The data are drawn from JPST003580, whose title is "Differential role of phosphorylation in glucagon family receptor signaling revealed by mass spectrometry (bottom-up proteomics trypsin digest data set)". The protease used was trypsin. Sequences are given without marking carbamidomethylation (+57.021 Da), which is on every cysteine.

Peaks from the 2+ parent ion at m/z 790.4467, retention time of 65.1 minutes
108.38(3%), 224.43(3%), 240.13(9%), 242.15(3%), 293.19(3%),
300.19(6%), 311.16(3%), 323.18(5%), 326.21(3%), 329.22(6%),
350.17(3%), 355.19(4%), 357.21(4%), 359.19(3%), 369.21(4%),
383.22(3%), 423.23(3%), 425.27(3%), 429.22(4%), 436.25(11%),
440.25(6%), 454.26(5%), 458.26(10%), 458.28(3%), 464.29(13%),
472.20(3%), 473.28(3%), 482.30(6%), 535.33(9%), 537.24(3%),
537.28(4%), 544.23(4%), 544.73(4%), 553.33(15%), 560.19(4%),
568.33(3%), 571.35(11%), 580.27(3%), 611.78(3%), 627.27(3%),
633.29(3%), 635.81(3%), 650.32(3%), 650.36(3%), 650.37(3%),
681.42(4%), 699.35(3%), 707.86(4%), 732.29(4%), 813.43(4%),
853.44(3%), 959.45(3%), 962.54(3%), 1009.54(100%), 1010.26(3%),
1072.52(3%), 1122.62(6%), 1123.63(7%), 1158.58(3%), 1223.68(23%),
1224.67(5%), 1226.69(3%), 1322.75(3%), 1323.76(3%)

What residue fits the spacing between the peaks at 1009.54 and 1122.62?
Here the gap is 113.08, a match for leucine or isoleucine (L/I) with its residue mass of 113.08.

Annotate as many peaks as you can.
m/z 240.13: b3-H2O
m/z 300.19: int VVT
m/z 357.21: b4
m/z 423.23: y3
m/z 440.25: b5-H2O
m/z 458.26: b5
m/z 473.28: int LPVY
m/z 537.28: y4
m/z 553.33: b6-H2O
m/z 571.35: b6
m/z 650.36: y5
m/z 813.43: y6
m/z 1009.54: y8
m/z 1122.62: y9
m/z 1123.63: y9+i
m/z 1223.68: y10
m/z 1322.75: y11
m/z 1323.76: y11+i

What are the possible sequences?
ASVVTLPVYLNFTR
Est. probability: 0.99